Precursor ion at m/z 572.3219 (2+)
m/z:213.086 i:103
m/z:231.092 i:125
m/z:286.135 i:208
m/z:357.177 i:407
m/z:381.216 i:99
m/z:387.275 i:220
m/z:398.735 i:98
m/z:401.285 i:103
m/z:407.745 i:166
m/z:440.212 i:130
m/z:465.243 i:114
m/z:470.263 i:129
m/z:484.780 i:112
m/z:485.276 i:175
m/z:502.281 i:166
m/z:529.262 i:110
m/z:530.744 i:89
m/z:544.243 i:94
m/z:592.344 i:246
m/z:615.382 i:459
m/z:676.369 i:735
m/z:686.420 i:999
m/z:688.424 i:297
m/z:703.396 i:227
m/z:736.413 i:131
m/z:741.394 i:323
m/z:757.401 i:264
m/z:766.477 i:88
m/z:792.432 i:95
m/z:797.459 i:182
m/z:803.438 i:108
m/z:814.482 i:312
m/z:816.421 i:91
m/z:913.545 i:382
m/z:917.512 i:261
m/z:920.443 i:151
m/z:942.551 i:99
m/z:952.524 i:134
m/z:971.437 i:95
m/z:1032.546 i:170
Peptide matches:
* ETVQALDVLR (99%)
Calculated monoisotopic mass: 1142.6295 Da
Explained intensity: 39%
Source protein: Dihydropteroate synthase (CCNA_03332, A0A0H3CCU6)
Protein's organism: Caulobacter vibrioides
Measured neutral mass: 1142.629 Da
Order not shown by the fragments: E1-T2, L6-D7, V8-R10
Ion assignments: [(686.420, "y6"), (615.382, "y5"), (913.545, "y8"), (814.482, "y7"), (387.275, "y3"), (797.459, "y7-NH3"), (485.276, "y4-NH3"), (407.745, "y7++"), (440.212, "b4-H2O"), (529.262, "b5"), (213.086, "b2-H2O"), (398.735, "y7-H2O++")]

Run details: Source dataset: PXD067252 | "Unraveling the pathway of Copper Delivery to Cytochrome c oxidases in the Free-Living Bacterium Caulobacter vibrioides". Biological source: Caulobacter vibrioides NA1000. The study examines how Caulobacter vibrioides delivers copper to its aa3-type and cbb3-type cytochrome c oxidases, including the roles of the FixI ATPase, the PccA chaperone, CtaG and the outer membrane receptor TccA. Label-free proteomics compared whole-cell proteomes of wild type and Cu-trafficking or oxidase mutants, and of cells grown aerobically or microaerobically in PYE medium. Conditions of this sample: strain: NA1000; material: whole cells. Protein cleavage by trypsin. The mass spectrometer used for acquisition was timsTOF Pro.